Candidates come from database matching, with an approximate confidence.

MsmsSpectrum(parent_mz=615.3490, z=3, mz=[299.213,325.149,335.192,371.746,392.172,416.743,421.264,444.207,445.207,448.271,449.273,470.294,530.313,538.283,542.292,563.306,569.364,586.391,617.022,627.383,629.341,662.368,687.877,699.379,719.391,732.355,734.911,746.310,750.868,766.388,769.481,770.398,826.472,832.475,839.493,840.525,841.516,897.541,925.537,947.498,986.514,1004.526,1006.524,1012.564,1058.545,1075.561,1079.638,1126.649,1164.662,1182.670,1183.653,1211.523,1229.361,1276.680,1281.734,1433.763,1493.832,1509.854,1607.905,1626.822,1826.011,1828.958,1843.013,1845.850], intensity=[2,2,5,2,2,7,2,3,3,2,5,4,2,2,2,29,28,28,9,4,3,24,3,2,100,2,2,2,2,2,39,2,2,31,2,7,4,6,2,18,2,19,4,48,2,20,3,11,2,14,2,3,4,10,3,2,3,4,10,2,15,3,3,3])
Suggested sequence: KIEVVK(+72.02)AGDLGVDLTSK
Conf.: 90%
Modifications: lactylation on K6; Elemental formula: C81H142N20O28; Monoisotopic mass: 1843.0302 Da; From protein: Electron transfer flavoprotein subunit beta (Etfb, Q9DCW4); Protein positions: 205-221; Organism: Mus musculus; Measured neutral mass: 1843.025 Da; Residues whose order the peaks leave open: K1-V4, T15-K17
What each peak is: y7 (719.391) | b9 (1012.564) | b6 (769.481) | y8 (832.475) | y5 (563.306) | b5 (569.364) | y6 (662.368) | y11 (1075.561) | y10 (1004.526) | y9 (947.498) | b11 (1182.670) | y8(2+) (416.743) | b7 (840.525) | b8 (897.541) | y3 (335.192) | b8(2+) (449.273) | b4 (470.294) | b14 (1509.854) | y13(2+) (687.877) | int K(+72.02)AGD (444.207) | y12-H2O(2+) (629.341) | b12 (1281.734) | b11-H2O (1164.662) | y11(2+) (538.283) | y4 (448.271) | y10-H2O (986.514) | y11-NH3 (1058.545)

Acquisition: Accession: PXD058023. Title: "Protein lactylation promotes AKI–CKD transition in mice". The sample was prepared from Mus musculus. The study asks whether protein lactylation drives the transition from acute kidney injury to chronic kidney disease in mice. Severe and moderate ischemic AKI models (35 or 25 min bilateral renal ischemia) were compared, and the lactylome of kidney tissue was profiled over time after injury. The sample: material: kidney. Proteolysis was carried out with trypsin. The peptides were measured on timsTOF Pro. The software merged each recognised isotope cluster into one peak at charge 1.